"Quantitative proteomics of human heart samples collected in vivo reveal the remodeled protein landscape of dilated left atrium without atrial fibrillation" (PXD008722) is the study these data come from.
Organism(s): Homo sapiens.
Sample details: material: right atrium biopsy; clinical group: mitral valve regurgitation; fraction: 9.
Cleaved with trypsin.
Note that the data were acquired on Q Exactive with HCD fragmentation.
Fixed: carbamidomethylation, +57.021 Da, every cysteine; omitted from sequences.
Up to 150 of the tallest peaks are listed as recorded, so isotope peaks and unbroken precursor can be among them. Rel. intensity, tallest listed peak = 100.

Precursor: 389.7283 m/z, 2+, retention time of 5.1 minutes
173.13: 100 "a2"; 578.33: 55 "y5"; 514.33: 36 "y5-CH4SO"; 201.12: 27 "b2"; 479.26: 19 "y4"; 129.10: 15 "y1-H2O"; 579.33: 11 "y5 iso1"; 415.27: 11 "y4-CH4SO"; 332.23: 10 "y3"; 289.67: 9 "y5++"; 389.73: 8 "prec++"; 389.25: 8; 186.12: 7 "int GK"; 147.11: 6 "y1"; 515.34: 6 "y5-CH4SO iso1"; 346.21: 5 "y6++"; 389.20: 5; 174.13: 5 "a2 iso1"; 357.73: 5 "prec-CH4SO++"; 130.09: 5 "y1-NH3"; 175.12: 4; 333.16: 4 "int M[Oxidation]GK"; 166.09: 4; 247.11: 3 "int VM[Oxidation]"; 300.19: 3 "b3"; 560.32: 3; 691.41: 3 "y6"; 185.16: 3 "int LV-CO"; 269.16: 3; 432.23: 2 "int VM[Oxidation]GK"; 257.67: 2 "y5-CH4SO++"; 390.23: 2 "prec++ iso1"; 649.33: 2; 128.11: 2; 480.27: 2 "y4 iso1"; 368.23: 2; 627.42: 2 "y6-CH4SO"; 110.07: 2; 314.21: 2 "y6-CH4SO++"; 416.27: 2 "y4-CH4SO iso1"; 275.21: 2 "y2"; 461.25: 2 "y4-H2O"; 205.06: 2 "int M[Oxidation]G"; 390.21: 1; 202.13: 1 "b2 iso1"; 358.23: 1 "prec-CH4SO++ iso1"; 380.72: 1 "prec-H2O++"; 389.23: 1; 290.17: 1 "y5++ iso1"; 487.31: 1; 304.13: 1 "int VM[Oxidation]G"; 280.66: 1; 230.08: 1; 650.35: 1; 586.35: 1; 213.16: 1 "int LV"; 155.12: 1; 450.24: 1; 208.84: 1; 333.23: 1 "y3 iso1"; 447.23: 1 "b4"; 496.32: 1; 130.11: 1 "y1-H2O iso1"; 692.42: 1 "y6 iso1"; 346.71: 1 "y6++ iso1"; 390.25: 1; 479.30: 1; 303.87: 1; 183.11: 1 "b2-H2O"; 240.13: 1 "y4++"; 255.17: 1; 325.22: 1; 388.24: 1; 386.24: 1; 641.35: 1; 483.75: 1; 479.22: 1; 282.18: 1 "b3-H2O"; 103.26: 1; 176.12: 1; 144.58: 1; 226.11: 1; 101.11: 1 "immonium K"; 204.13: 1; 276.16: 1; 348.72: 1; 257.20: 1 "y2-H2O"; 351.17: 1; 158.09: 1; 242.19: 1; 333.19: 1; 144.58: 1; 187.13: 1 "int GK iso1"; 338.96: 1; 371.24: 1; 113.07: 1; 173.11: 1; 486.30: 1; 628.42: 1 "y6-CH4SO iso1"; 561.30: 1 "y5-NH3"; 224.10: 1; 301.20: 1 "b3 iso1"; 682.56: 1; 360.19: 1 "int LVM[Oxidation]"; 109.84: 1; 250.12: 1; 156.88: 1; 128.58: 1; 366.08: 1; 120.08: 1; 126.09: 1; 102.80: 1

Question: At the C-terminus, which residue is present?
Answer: Lysine [K].

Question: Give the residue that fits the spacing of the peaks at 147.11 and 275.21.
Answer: The distance between the peaks is 128.10, which fits the residue mass of lysine (K), 128.09.

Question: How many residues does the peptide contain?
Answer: Number of residues: 7.

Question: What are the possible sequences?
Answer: SLVM[Oxidation]GKK, firm, 99%

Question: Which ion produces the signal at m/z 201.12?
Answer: You are looking at b2 at m/z 201.12, which corresponds to the first 2 residues (SL), charge 1+.

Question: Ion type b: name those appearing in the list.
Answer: b2, b3 and b4.